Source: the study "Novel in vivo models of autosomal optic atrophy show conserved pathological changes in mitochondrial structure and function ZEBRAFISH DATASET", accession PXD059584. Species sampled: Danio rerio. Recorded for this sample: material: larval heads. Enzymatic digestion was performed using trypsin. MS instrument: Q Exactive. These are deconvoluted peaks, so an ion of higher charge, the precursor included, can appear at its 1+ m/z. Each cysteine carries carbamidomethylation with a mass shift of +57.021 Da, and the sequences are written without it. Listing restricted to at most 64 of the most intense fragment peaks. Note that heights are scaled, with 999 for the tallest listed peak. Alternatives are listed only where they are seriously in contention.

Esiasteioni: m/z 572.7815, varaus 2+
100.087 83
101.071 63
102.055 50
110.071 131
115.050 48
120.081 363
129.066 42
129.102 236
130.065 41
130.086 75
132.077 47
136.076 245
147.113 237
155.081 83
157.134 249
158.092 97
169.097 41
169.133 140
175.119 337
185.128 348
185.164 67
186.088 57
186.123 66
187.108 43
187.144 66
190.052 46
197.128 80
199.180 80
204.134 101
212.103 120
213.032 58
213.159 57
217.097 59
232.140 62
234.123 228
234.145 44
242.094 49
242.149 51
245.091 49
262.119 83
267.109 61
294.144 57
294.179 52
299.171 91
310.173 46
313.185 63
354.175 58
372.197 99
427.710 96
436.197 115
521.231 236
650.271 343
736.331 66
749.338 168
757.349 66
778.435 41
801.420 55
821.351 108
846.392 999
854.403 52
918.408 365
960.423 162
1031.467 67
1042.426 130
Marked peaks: 175.12: y1 | 521.23: y5 | 650.27: y6 | 749.34: y7 | 846.39: y8 | 960.42: y9 | 1031.47: y10 | 185.13: b2 | 299.17: b3 | 158.09: y1-17 | 157.13: a2 | 102.06: imm(E)
Call: IANPVEGSSDR
Match confidence: 99%
PTMs: none
Molecular formula: C46H77N15O19
Theoretical neutral mass: 1143.5520 Da
Precursor mass error: -3.1 ppm
From protein: Pcbp2 protein (pcbp2, Q7ZVK5)
Residues: 276-286
Taxon: Danio rerio
Neutral mass: 1143.548 Da
Order not shown by the fragments: G7-D10